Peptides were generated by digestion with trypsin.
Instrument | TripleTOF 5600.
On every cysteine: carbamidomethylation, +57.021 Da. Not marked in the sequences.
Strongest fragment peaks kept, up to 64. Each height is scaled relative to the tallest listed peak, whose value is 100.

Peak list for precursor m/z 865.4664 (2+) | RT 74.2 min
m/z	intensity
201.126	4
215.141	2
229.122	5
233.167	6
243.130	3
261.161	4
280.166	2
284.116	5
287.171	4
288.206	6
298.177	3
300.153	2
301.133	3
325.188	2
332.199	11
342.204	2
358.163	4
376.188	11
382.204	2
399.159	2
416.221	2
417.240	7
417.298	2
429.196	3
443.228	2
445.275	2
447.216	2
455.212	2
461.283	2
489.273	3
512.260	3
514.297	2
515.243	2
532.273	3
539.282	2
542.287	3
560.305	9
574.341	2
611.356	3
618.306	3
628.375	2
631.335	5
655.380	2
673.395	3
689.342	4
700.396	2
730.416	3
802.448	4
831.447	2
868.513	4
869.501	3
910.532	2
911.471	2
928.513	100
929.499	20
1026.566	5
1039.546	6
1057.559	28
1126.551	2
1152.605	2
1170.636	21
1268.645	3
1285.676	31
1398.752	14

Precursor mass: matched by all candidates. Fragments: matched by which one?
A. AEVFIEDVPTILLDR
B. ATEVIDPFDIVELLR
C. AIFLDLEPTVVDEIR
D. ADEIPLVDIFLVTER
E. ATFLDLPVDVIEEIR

AIFLDLEPTVVDEIR, choice C.

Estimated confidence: 0.99
Ion assignments: 233.167 = int IF-CO, 261.161 = int IF, 280.166 = int PTV-H2O, 288.206 = y2, 298.177 = int PTV, 332.199 = b3, 342.204 = int LDL, 358.163 = int DLE, 376.188 = int FLD, 417.240 = y3, 445.275 = b4, 455.212 = int DLEP, 489.273 = int IFLD, 515.243 = y4-NH3, 532.273 = y4, 542.287 = b5-H2O, 560.305 = b5, 631.335 = y5, 655.380 = b6-H2O, 673.395 = b6, 730.416 = y6, 802.448 = b7, 831.447 = y7, 911.471 = y8-NH3, 928.513 = y8, 1039.546 = y9-H2O, 1057.559 = y9, 1152.605 = y10-H2O, 1170.636 = y10, 1268.645 = y11-NH3, 1285.676 = y11, 1398.752 = y12